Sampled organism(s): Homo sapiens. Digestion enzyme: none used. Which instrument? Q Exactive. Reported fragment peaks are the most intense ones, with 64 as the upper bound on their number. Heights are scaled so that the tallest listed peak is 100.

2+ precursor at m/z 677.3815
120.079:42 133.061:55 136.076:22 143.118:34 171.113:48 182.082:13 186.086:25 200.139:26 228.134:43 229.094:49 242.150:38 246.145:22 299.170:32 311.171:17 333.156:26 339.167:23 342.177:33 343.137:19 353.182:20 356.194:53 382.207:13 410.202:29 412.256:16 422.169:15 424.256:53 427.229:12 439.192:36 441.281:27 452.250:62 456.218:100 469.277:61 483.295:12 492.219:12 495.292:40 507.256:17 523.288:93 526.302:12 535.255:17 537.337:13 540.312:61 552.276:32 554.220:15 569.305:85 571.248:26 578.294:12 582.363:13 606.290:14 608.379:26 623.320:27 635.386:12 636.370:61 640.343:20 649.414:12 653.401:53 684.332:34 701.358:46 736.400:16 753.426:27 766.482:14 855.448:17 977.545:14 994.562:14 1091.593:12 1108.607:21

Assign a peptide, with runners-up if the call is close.
* GLANIAILNNNLN, firm, 99%

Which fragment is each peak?
133.061: y1
143.118: a2
171.113: b2
186.086: int. AN
228.134: y2-H2O
229.094: int. NN
242.150: b3
246.145: y2
299.170: int. LAN
339.167: b4-NH3
342.177: y3-H2O
343.137: int. NNN
356.194: b4
412.256: int. LANI
441.281: a5
452.250: b5-NH3
456.218: y4-H2O
469.277: b5
523.288: b6-NH3
540.312: b6
571.248: y5-NH3
635.386: b7-H2O
636.370: b7-NH3
653.401: b7
684.332: y6-NH3
701.358: y6
766.482: b8
977.545: b10-NH3
994.562: b10
1091.593: b11-NH3
1108.607: b11

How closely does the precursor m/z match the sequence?
Computed m/z 677.3779, giving +5.3 ppm error.